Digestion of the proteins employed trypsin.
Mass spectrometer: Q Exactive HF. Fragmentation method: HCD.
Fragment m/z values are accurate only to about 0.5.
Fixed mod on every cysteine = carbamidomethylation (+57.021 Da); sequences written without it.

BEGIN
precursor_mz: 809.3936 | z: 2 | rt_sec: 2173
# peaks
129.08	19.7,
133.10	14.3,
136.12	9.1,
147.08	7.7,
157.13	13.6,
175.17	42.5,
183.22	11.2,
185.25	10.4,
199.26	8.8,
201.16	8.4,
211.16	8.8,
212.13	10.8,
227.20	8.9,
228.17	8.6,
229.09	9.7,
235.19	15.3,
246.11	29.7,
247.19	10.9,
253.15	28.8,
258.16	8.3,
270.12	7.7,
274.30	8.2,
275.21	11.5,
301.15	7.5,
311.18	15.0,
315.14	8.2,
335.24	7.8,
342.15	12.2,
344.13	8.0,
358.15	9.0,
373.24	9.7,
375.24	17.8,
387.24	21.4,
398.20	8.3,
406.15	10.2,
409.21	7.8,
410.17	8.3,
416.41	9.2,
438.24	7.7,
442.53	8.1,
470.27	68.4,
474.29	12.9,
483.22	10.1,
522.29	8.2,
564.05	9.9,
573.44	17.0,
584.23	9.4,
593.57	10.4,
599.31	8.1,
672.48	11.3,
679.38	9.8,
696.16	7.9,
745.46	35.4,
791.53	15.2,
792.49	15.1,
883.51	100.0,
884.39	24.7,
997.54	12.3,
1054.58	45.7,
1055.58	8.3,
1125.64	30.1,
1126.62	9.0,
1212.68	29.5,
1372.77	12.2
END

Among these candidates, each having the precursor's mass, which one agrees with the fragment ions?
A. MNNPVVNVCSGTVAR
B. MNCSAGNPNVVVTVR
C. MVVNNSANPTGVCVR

B (MNCSAGNPNVVVTVR). Series b and y, matched ions: 4 for A, 16 for B and 2 for C.

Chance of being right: 99%
Annotation: 175.17: y_1+, 274.30: y_2+, 375.24: y_3+, 474.29: y_4+, 573.44: y_5+, 672.48: y_6+, 883.51: y_8+, 442.53: y_8++, 997.54: y_9+, 1054.58: y_10+, 1125.64: y_11+, 1212.68: y_12+, 1372.77: y_13+, 246.11: b_2+, 406.15: b_3+, 564.05: b_5+, 157.13: y_1-H2O+, 358.15: y_3-NH3+, 229.09: b_2-NH3+, 884.39: y_8+ isotope, 1055.58: y_10+ isotope, 1126.62: y_11+ isotope